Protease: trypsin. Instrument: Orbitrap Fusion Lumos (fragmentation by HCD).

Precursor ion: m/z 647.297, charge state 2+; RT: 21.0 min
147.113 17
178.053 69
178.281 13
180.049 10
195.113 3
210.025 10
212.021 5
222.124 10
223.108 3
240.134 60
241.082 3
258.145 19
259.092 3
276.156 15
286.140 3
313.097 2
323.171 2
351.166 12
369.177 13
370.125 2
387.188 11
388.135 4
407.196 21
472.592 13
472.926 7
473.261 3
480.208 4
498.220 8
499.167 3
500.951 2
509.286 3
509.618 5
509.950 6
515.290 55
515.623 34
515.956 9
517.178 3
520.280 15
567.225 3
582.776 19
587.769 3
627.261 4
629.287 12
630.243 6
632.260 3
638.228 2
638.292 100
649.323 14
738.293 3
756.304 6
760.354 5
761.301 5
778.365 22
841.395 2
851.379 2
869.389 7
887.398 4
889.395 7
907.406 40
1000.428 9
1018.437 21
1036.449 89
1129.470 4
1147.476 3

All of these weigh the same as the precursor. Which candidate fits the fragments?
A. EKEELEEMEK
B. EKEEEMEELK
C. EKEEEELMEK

Option C. b and y ion matches: 12 for A, 9 for B and 14 for C.

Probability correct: 0.99
Explained peaks: 147.113 -> y1; 240.134 -> b2-H2O; 241.082 -> EE-H2O internal; 258.145 -> b2; 259.092 -> EE internal; 276.156 -> y2; 369.177 -> b3-H2O; 370.125 -> EEE-H2O internal; 387.188 -> b3; 388.135 -> EEE internal; 407.196 -> y3; 498.220 -> b4-H2O; 517.178 -> EEEE internal; 520.280 -> y4; 582.776 -> y9++; 627.261 -> b5-H2O; 638.292 -> parent-H2O++; 649.323 -> y5; 756.304 -> b6-H2O; 760.354 -> y6-H2O; 778.365 -> y6; 869.389 -> b7-H2O; 887.398 -> b7; 889.395 -> y7-H2O; 907.406 -> y7; 1000.428 -> b8-H2O; 1018.437 -> b8; 1036.449 -> y8; 1129.470 -> b9-H2O; 1147.476 -> b9